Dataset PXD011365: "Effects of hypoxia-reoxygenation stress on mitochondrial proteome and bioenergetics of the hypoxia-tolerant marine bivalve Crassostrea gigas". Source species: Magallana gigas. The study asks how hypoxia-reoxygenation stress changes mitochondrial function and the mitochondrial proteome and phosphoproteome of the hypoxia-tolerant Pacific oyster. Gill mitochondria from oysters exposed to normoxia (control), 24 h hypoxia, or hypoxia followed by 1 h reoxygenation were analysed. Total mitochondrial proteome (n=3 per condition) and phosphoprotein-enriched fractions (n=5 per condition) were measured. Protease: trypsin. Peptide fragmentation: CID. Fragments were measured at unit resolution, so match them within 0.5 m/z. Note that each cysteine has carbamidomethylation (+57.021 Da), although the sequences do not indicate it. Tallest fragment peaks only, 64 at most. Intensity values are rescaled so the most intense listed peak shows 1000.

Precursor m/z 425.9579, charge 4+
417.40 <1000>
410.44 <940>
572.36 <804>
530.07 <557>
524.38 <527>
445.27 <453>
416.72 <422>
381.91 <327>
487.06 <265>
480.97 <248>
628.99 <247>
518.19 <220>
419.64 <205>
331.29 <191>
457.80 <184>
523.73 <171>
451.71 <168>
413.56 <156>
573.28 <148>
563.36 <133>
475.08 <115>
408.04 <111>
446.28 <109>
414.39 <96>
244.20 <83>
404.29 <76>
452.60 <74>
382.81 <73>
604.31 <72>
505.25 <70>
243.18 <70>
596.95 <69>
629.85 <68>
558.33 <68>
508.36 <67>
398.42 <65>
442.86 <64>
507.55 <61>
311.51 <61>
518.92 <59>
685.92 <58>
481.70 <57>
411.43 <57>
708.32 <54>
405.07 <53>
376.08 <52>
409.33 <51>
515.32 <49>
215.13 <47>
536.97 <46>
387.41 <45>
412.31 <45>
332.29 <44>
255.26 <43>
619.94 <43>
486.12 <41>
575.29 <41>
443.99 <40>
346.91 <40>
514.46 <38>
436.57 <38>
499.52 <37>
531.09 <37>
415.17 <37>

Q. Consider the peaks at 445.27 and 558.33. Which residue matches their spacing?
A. The peaks are 113.06 apart, matching leucine or isoleucine (L/I) with residue mass 113.08.

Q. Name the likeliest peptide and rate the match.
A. LEEHFKDEDLNSPK, probability 0.99

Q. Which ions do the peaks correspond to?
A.
| m/z | ion |
|---|---|
| 215.13 | a2 |
| 243.18 | b2 |
| 244.20 | y2 |
| 331.29 | y3 |
| 381.91 | b9 3+ |
| 419.64 | b10 3+ |
| 445.27 | y4 |
| 446.28 | y4 iso1 |
| 457.80 | b11 3+ |
| 523.73 | y9 2+ |
| 530.07 | y13 3+ |
| 558.33 | y5 |
| 563.36 | b9-H2O 2+ |
| 572.36 | b9 2+ |
| 628.99 | b10 2+ |

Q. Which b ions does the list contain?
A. b2, b9, b10 and b11.

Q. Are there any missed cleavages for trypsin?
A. Uncut after K6; total 1.

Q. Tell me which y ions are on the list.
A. y2, y3, y4, y5, y9 and y13.